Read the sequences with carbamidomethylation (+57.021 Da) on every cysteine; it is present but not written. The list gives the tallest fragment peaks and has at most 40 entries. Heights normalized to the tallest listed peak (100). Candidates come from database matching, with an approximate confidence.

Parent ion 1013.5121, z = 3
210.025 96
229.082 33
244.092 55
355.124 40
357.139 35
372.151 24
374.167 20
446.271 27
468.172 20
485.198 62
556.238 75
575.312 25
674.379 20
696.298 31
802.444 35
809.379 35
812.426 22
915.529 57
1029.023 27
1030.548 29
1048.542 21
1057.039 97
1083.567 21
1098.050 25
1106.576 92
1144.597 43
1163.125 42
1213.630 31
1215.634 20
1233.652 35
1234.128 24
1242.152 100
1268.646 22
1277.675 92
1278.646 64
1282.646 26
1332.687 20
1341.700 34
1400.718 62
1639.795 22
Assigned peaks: 446.271 = y(4) | 575.312 = y(5) | 674.379 = y(6) | 802.444 = y(7) | 915.529 = y(8) | 1030.548 = y(9) | 1144.597 = y(10) | 1215.634 = y(11) | 1400.718 = y(13) | 1057.039 = y(20) 2+ | 1106.576 = y(21) 2+ | 1163.125 = y(22) 2+ | 1213.630 = y(23) 2+ | 1242.152 = y(24) 2+ | 1277.675 = y(25) 2+ | 1341.700 = y(26) 2+ | 229.082 = b(2) | 357.139 = b(3) | 485.198 = b(4) | 556.238 = b(5) | 1048.542 = y(20)-NH3 2+ | 1098.050 = y(21)-NH3 2+ | 1233.652 = y(24)-NH3 2+ | 1268.646 = y(25)-H2O 2+ | 1332.687 = y(26)-H2O 2+ | 468.172 = b(4)-NH3 | 696.298 = b(7)-H2O | 809.379 = b(8)-H2O | 1278.646 = b(13)-NH3 | 244.092 = int DQ | 372.151 = int DQQ
Proposed peptide: [+42.0106]-ADQQAGTIVGGVRDIDANANDLQVESLAR
Confidence: very high, 99%
Mods: acetylation on the N-terminus; Molecular formula: C125H208N40O48; Monoisotopic mass: 3037.5065 Da; Matched intensity: 82%; Bond coverage: 17 of 28; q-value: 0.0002; Order not shown by the fragments: A1-D2, G10-D16, A17-N18, S26-R29

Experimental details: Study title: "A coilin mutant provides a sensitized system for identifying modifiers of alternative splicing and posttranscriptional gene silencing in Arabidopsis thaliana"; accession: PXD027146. Species: Arabidopsis thaliana. Conditions of this sample: strain: Col-0; material: seedlings; time: 2 weeks old. The sample was digested using trypsin. For these measurements the instrument was Q Exactive and fragmentation was done by HCD.